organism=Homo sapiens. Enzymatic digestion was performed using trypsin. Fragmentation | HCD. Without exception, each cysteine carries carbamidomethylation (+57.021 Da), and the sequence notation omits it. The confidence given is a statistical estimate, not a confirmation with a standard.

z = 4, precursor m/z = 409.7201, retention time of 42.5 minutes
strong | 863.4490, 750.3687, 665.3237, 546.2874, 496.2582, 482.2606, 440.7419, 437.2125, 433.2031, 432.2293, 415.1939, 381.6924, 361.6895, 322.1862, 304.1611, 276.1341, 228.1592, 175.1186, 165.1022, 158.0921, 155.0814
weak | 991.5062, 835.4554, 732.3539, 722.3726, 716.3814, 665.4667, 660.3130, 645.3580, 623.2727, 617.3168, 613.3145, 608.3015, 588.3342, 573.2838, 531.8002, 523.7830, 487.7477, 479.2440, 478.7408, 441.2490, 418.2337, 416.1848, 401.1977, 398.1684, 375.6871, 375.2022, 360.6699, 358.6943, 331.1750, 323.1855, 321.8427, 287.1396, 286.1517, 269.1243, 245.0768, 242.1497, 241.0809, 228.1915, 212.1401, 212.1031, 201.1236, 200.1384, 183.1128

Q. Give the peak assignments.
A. 175.12 [y1 +R], 304.16 [y2 +E], 433.20 [y3 +E], 546.29 [y4 +I], 645.36 [y5 +V], 323.19 [y5²⁺], 276.13 [b2 +FQ], 375.20 [b3 +V], 613.31 [b5 +HT], 750.37 [b6 +H], 375.69 [b6²⁺], 863.45 [b7 +L], 432.23 [b7²⁺], 991.51 [b8 +Q], 496.26 [b8²⁺], 331.18 [b8³⁺], 158.09 [y1-NH3], 286.15 [y2-H2O], 415.19 [y3-H2O], 732.35 [b6-H2O], 487.75 [b8-NH3²⁺], 722.37 [b12-H2O²⁺], 835.46 [a7], 242.15 [internal-LQ]

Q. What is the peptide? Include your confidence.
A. FQVHTHLQVIEER [confident]